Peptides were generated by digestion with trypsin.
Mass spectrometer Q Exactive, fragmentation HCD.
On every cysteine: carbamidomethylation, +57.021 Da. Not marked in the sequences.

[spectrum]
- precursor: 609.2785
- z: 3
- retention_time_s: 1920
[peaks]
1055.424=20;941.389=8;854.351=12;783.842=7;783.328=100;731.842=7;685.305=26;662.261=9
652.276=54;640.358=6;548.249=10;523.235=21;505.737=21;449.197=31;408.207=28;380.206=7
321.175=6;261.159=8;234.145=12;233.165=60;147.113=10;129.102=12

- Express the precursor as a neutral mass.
  In daltons, 1824.814, from (m/z − 1.00728) × 3.

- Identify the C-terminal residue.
  The residue is lysine (K).

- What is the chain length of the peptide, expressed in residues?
  Residues: 15.

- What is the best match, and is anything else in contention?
  - FLK(+114.04)HMNSAMEDSSSK, probability 99%

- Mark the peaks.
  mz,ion
147.113,y1 +K
234.145,y2 +S
321.175,y3 +S
408.207,y4 +S
523.235,y5 +D
652.276,y6 +E
783.328,y7 +M
854.351,y8 +A
941.389,y9 +S
1055.424,y10 +N
662.261,y12 2+ +HM
261.159,b2 +FL
640.358,b4 +K(+114.04)H
129.102,y1-H2O
233.165,a2
380.206,K(+114.04)H internal

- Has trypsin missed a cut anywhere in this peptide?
  Zero.

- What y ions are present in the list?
  y1, y2, y3, y4, y5, y6, y7, y8, y9, y10 and y12.

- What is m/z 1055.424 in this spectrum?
  That peak, m/z 1055.424, is y10: the last 10 residues (NSAMEDSSSK), charge 1+.